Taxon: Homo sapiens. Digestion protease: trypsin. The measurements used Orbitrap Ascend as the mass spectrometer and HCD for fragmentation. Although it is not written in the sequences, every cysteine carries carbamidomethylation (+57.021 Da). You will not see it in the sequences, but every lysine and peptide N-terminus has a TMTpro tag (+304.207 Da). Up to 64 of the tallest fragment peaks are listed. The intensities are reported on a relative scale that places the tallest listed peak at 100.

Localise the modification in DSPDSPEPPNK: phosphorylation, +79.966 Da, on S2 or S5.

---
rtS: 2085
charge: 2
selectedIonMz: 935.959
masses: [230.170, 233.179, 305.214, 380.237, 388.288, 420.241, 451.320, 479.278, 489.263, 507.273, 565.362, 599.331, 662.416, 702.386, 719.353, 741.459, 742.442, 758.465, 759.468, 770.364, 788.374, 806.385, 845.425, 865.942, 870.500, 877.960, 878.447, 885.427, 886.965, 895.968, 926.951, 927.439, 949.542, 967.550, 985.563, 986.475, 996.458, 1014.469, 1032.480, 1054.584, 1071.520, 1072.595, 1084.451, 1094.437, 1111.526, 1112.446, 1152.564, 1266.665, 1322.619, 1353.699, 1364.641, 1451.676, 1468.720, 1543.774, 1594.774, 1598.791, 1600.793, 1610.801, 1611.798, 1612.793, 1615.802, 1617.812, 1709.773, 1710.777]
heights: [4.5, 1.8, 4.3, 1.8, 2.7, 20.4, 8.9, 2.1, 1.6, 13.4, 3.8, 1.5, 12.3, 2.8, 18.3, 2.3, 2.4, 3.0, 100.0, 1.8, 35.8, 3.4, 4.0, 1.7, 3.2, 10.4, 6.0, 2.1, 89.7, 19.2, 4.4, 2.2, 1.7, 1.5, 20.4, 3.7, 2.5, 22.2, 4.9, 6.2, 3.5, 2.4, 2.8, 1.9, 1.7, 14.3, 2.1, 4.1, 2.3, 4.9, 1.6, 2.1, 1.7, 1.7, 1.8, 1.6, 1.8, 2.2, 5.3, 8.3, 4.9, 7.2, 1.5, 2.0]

The modification is located at S5, i.e. DSPDS(ph)PEPPNK. Checked against b(2) at 507.273, b(4) at 719.353 and y(7) at 1152.564: S5 fits, no fit for S2.

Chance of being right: 99%
Ion assignments:
759.468 → y(4)
886.965 → parent-98(2+)
788.374 → b(5)-98
1014.469 → b(7)-98
420.241 → b(1)
985.563 → y(6)
719.353 → b(4)
1112.446 → b(7)
507.273 → b(2)
662.416 → y(3)
451.320 → y(1)
1054.584 → y(7)-98
1353.699 → y(10)-98
926.951 → parent-18(2+)
305.214 → cleaved tag
1266.665 → y(9)-98
565.362 → y(2)
870.500 → y(5)-18
1084.451 → a(7)
742.442 → y(4)-17
741.459 → y(4)-18
1322.619 → b(10)-98
927.439 → parent-17(2+)
1152.564 → y(7)
479.278 → a(2)
885.427 → b(6)-98
1451.676 → y(10)
1094.437 → b(7)-18
1111.526 → b(8)-98
1364.641 → y(9)
489.263 → b(2)-18
967.550 → y(6)-18